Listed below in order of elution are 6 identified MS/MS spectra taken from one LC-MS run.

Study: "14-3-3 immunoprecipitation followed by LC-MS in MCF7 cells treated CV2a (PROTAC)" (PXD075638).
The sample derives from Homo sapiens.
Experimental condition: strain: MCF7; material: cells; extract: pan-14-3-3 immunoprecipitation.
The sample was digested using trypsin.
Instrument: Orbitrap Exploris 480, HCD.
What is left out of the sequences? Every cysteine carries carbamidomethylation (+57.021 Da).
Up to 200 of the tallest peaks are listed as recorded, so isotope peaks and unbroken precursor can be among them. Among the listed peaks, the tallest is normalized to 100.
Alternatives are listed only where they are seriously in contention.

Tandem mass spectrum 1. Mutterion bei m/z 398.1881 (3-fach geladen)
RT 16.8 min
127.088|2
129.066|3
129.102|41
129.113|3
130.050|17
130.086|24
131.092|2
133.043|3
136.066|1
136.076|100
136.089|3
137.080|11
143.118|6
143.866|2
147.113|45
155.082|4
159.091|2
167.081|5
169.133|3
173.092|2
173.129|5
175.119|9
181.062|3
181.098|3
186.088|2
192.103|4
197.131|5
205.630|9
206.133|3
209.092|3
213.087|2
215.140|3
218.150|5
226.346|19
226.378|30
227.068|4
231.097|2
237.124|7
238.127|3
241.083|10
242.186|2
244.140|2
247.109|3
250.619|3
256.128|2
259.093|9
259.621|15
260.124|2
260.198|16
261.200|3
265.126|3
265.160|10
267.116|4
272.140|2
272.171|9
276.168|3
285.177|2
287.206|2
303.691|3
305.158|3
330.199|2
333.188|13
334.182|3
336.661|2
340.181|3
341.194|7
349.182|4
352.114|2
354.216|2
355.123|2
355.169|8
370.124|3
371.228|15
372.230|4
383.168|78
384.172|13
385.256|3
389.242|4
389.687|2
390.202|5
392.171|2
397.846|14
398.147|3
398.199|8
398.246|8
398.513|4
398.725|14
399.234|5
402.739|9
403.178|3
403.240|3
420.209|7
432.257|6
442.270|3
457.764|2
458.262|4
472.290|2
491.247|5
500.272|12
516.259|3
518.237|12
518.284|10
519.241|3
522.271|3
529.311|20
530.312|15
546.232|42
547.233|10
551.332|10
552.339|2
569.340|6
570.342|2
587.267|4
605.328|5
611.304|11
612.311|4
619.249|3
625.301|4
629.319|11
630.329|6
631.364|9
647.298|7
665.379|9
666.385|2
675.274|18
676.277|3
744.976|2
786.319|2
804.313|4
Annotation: 136.076: Imm-Y | 383.168: b3-H2O | 147.113: y1 | 546.232: b4-H2O | 129.102: y1-H2O | 130.086: y1-NH3 | 675.274: b5 | 260.198: y2 | 371.228: y3-H2O | 384.172: b3-H2O M+1 | 500.272: y4-H2O | 611.304: y5-H2O | 137.080: Imm-Y M+1 | 629.319: y5 | 518.284: y4 | 547.233: b4-H2O M+1 | 241.083: int. E[Dehydrated]E | 259.093: int. EE | 389.242: y3 | 227.068: b2-H2O | 612.311: y5-H2O M+1 | 372.230: y3-H2O M+1 | 804.313: b6 | 676.277: b5 M+1 | 261.200: y2 M+1 | 129.113: Imm-R | 370.124: int. E[Dehydrated]EE | 213.087: int. E[Dehydrated]E-CO | 231.097: int. EE-CO | 352.114: int. E[Dehydrated]EE-H2O | 786.319: b6-H2O | 242.186: y2-H2O | 131.092: y1-NH3 M+1
Top hit: EDRYE[Dehydrated]EEIK - highly likely, 85%

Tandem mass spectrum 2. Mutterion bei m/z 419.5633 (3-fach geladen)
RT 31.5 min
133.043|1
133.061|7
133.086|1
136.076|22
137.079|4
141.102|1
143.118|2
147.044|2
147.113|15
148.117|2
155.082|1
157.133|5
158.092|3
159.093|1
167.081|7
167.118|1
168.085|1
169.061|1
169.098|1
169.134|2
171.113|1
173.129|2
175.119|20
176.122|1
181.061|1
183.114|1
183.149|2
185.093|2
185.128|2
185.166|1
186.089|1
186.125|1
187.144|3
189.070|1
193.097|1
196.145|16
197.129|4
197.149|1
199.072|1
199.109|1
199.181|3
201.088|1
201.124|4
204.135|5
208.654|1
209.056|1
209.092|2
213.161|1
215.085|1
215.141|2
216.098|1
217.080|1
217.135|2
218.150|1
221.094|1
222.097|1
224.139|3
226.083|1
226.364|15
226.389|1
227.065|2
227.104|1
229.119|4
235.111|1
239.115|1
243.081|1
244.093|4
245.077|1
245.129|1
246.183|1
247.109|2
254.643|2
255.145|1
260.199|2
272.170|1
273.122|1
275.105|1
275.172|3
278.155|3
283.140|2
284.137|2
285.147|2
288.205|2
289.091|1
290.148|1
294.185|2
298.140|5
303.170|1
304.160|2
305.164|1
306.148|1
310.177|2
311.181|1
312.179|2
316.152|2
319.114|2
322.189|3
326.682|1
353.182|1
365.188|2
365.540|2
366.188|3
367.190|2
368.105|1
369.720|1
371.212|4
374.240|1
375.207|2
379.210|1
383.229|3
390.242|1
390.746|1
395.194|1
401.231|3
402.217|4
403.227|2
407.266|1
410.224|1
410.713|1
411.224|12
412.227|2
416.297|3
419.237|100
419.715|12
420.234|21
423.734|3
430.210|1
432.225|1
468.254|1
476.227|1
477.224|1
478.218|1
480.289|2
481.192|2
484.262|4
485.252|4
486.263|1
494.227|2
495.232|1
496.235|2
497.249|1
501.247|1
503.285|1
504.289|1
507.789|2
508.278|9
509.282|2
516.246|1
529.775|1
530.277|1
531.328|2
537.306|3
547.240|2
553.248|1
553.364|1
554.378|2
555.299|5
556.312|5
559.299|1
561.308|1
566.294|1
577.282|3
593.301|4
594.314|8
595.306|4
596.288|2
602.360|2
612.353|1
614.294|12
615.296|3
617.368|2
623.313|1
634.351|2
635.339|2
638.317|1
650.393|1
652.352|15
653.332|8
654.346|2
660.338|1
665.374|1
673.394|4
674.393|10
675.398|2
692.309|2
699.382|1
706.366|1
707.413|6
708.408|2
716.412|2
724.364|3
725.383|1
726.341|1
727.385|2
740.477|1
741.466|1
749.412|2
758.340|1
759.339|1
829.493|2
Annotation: 175.119: y1 | 652.352: y6 | 411.224: b4 | 508.278: b5 | 555.299: y5 | 298.140: b3 | 484.262: y4 | 423.734: y8 2+ | 383.229: a4 | 158.092: y1-NH3 | 278.155: y5 2+ | 366.188: y3-NH3 | 209.092: b2-H2O | 375.207: y7 2+ | 749.412: y7 | 509.282: b5 M+1 | 412.227: b4 M+1 | 634.351: y6-H2O | 312.179: y2 | 326.682: y6 2+ | 199.109: a2 | 176.122: y1 M+1 | 227.104: b2
Top hit: PEALPPPATAHR - almost certain, 99%

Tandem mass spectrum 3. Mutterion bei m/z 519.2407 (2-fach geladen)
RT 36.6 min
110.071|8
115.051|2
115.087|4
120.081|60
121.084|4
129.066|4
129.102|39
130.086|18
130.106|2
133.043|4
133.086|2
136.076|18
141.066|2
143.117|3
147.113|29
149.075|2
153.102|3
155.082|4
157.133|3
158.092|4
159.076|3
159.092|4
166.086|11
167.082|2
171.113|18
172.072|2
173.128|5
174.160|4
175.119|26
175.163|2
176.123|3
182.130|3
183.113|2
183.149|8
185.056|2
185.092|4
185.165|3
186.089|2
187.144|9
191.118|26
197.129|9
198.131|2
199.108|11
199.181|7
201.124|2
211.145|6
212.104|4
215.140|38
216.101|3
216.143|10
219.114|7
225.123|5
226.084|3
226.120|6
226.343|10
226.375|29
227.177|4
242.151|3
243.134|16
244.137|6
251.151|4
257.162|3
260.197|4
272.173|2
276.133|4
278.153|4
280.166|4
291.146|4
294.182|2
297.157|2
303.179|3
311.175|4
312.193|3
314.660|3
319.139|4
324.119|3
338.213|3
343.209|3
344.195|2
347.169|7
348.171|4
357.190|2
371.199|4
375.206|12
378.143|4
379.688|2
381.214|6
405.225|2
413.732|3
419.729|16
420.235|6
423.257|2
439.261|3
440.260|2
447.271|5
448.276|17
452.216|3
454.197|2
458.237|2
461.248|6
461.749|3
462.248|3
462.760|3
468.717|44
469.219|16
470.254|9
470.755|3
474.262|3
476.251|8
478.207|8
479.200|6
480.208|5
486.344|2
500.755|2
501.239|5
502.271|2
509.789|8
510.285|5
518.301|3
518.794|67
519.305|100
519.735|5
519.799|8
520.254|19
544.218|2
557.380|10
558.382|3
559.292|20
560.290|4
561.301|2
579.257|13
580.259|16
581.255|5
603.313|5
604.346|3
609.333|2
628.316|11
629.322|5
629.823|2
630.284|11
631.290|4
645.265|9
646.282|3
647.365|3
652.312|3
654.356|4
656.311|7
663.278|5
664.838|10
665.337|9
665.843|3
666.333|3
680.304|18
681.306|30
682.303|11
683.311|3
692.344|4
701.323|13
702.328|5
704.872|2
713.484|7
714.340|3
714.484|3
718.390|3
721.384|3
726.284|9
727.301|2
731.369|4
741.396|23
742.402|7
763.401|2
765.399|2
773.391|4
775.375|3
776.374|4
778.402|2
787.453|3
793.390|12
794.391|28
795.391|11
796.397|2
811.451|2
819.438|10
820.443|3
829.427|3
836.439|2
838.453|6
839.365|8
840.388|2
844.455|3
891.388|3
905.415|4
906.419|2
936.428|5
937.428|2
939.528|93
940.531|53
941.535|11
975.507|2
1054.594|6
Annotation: 468.717: y8 2+ | 129.102: y1-H2O | 147.113: y1 | 741.396: y7-H3PO4 | 559.292: y5 | 171.113: a2 | 130.086: y1-NH3 | 469.219: y8 2+ M+1 | 419.729: y8-H3PO4 2+ | 375.206: y3 | 793.390: b8-H3PO4 | 199.108: b2 | 628.316: y6-H3PO4 | 645.265: b6-H2O | 726.284: y6 | 470.254: precursor-H3PO4 2+ | 839.365: y7 | 742.402: y7-H3PO4 M+1 | 381.214: b4-H3PO4 | 838.453: y8-H3PO4 | 936.428: y8 | 629.322: y6-H3PO4 M+1 | 663.278: b6 | 378.143: int. PLS[Phospho] | 560.290: y5 M+1 | 278.153: y2 | 371.199: y7-H3PO4 2+ | 470.755: precursor-H3PO4 2+ M+1 | 312.193: b3 | 314.660: y6-H3PO4 2+ | 937.428: y8 M+1 | 294.182: b3-H2O | 130.106: y1-H2O M+1
Top hit: TPLS[Phospho]PSPMK - almost certain, 99%

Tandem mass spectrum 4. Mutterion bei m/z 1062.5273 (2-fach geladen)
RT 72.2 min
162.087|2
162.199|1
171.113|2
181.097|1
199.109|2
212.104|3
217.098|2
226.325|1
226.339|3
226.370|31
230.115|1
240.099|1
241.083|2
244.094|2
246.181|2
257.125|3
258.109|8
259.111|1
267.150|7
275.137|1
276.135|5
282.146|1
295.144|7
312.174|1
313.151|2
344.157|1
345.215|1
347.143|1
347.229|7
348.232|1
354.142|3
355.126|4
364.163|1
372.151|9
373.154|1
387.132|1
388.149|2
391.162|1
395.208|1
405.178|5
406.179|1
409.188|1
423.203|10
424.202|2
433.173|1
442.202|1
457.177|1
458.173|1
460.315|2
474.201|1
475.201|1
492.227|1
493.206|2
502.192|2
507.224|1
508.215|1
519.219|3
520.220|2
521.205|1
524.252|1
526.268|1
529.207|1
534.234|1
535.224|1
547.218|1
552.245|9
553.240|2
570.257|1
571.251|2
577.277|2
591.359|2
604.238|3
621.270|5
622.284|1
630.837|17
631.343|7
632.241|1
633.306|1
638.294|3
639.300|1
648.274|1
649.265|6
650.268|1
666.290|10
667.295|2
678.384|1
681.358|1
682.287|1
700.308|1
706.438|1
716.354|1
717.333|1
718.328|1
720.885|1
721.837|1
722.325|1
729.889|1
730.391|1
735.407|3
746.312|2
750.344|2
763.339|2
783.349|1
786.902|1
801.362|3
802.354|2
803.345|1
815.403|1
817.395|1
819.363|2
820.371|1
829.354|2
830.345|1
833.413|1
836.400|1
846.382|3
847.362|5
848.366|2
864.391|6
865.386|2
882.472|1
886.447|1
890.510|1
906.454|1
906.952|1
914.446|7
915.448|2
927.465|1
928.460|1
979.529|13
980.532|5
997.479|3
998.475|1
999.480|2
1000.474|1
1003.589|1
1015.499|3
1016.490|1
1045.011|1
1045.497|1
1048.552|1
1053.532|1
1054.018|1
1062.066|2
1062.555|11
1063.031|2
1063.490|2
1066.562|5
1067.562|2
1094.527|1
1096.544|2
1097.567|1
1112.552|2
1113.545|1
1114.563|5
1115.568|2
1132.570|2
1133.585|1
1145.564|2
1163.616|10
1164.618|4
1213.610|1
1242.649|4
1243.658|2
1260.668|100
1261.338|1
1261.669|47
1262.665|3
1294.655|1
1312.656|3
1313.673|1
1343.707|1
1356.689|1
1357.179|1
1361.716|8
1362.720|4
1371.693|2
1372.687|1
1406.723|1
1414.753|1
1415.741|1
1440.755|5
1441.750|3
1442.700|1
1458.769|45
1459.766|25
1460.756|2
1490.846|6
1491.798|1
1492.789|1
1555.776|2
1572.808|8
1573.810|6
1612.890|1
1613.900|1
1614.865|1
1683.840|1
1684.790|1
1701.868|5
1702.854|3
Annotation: 1260.668: y12 | 1261.669: y12 M+1 | 1458.769: y14 | 1459.766: y14 M+1 | 630.837: y12 2+ | 979.529: y9 | 666.290: b5 | 1163.616: y11 | 423.203: b3 | 372.151: int. QEN | 552.245: b4 | 258.109: int. QE | 1572.808: y15 | 1361.716: y13 | 267.150: a2 | 631.343: y12 2+ M+1 | 347.229: y3 | 295.144: b2 | 649.265: b5-NH3 | 864.391: b7 | 1573.810: y15 M+1 | 847.362: b7-NH3 | 980.532: y9 M+1 | 405.178: int. FQE | 1440.755: y14-H2O | 1066.562: y10 | 276.135: int. FQ | 1701.868: y16 | 1164.618: y11 M+1 | 1362.720: y13 M+1 | 1242.649: y12-H2O | 519.219: int. FQEN | 354.142: int. QEN-H2O | 735.407: y7 | 1262.665: y12 M+2 | 212.104: int. NP | 638.294: a5 | 1441.750: y14-H2O M+1 | 846.382: b7-H2O | 246.181: y2 | 171.113: int. PT-CO | 667.295: b5 M+1 | 746.312: b6-NH3 | 763.339: b6 | 1067.562: y10 M+1 | 460.315: y4 | 1243.658: y12-H2O M+1 | 313.151: int. NPT | 520.220: int. PFGSM | 591.359: y5 | 199.109: int. PT | 424.202: b3 M+1 | 244.094: int. EN | 848.366: b7-NH3 M+1 | 1555.776: y15-NH3 | 1054.018: precursor-NH3 2+ | 535.224: b4-NH3 | 648.274: b5-H2O | 526.268: int. PPSPF | 650.268: b5-NH3 M+1 | 1683.840: y16-H2O | 524.252: a4 | 282.146: int. PPS | 240.099: int. QE-H2O | 373.154: int. QEN M+1 | 181.097: int. PT-H2O | 1053.532: precursor-H2O 2+ | 678.384: y6 | 720.885: y14-H2O 2+ | 786.902: y15 2+ | 906.454: y17-H2O 2+ | 836.400: a7 | 1343.707: y13-H2O | 534.234: b4-H2O | 730.391: y14 2+ M+1 | 633.306: int. PFGSMI | 406.179: int. FQE M+1 | 906.952: y17-H2O 2+ M+1 | 729.889: y14 2+ | 259.111: int. QE M+1 | 230.115: int. QE-CO | 639.300: a5 M+1 | 348.232: y3 M+1 | 395.208: a3 | 681.358: y13 2+ | 1048.552: y10-H2O | 882.472: y8
Top hit: FFQENPTPPSPFGSMITVK - almost certain, 99%

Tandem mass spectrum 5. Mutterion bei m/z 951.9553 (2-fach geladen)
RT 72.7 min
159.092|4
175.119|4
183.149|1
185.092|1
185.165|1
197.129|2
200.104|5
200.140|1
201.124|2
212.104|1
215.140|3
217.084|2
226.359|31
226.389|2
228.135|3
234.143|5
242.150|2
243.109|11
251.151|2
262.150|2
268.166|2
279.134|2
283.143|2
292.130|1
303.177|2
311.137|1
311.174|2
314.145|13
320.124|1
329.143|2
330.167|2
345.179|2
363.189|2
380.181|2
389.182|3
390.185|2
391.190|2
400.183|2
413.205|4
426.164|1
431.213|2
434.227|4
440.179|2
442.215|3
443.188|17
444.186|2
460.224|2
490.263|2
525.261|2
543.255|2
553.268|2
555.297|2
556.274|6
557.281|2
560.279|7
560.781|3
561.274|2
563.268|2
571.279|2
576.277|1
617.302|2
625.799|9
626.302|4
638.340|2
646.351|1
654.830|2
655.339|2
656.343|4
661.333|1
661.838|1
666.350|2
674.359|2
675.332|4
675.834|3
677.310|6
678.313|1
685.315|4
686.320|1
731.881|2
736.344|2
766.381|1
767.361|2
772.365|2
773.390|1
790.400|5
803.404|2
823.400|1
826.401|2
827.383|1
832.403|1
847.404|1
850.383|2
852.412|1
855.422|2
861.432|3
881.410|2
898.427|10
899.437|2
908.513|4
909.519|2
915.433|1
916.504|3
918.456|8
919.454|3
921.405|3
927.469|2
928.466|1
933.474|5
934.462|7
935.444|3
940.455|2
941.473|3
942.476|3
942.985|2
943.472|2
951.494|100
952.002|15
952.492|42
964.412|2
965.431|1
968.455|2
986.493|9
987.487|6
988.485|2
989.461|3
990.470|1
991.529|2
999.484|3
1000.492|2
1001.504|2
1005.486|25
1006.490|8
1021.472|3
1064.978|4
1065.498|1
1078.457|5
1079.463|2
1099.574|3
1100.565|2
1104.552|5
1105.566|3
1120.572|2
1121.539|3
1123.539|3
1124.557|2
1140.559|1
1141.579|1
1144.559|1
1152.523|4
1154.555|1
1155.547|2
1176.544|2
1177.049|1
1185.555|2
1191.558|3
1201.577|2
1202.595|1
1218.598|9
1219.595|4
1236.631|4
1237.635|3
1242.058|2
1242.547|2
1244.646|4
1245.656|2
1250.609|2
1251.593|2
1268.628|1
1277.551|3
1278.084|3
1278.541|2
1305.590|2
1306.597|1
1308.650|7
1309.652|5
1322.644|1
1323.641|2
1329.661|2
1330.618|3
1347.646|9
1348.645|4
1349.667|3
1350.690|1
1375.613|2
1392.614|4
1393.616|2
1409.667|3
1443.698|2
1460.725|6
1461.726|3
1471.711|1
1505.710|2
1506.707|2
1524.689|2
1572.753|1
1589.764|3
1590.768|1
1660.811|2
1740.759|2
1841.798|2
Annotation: 1005.486: y10 | 443.188: b4 | 314.145: b3 | 243.109: b2 | 898.427: b8 | 1347.646: y13 | 1218.598: y12 | 918.456: y9 | 1006.490: y10 M+1 | 1460.725: y14 | 556.274: b5 | 677.310: y6 | 1104.552: y11 | 790.400: y7 | 234.143: y2 | 1348.645: y13 M+1 | 1219.595: y12 M+1 | 685.315: b6 | 434.227: y4 | 1461.726: y14 M+1 | 919.454: y9 M+1 | 861.432: y8 | 1330.618: y13-NH3 | 1589.764: y15 | 881.410: b8-NH3 | 563.268: y5 | 329.143: int. QAE | 242.150: int. GAL | 1201.577: y12-NH3 | 899.437: b8 M+1 | 1443.698: y14-NH3 | 363.189: y3 | 557.281: b5 M+1 | 1323.641: b13-H2O M+1 | 345.179: y3-H2O | 1660.811: y16 | 426.164: b4-NH3 | 311.137: int. QAE-H2O | 678.313: y6 M+1 | 1322.644: b13-H2O | 1590.768: y15 M+1 | 1572.753: y15-NH3 | 686.320: b6 M+1
Top hit: [Carbamyl]-AQAELENVSGALNEAESK - highly likely, 90%

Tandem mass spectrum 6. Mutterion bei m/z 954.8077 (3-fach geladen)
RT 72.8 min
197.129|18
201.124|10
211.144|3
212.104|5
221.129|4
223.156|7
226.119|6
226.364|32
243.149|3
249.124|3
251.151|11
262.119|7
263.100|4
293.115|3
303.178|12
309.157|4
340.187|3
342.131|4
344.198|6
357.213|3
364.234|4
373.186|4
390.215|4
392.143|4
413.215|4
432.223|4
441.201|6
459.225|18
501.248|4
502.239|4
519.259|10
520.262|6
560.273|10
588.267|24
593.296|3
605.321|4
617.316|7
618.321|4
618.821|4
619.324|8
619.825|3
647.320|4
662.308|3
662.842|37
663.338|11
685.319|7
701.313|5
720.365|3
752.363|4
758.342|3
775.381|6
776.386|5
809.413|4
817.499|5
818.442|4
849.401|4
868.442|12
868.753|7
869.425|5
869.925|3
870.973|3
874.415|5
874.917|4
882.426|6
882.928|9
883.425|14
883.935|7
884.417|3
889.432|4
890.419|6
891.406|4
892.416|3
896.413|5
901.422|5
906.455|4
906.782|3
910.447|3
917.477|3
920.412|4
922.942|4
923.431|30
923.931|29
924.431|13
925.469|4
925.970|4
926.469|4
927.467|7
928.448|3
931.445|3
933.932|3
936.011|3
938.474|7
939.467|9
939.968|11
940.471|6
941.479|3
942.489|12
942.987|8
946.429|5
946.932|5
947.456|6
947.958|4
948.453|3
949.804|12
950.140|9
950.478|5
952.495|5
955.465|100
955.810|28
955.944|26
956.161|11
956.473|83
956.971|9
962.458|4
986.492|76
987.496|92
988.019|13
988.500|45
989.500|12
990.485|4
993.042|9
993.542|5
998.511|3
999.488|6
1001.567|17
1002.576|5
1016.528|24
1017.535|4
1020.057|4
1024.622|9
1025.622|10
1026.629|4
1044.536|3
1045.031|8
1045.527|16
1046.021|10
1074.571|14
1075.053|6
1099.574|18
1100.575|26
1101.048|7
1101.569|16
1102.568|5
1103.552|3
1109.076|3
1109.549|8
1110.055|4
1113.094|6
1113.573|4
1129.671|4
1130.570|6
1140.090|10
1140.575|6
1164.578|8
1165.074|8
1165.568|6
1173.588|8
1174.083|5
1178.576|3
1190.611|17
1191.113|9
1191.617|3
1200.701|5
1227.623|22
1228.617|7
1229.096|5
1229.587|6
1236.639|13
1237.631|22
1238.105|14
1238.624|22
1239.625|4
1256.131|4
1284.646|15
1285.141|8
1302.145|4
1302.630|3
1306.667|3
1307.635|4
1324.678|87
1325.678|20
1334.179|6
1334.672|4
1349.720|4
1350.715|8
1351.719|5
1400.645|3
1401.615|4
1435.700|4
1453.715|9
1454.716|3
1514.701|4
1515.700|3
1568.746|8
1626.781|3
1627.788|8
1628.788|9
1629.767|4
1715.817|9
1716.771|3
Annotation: 987.496: b16 2+ | 986.492: y8 | 1099.574: y9 | 883.425: b14 2+ M+2 | 1236.639: y10 | 942.489: y15-H2O 2+ | 303.178: y2 | 519.259: b4 | 882.928: b14 2+ M+1 | 619.324: a5 | 942.987: y15-H2O 2+ M+1 | 1101.048: b18 2+ | 262.119: b2 | 520.262: b4 M+1 | 775.381: b6 | 882.426: b14 2+ | 776.386: b6 M+1 | 1349.720: y11 | 647.320: b5 | 501.248: b4-H2O | 373.186: b3-NH3 | 889.432: y7 | 390.215: b3 | 364.234: int. ILH | 432.223: y3 | 1626.781: b13 | 662.308: y5 | 758.342: b6-NH3
Top hit: FNKEQQN[Deamidated]AFYEILHLPNLTEEQR - highly likely, 90%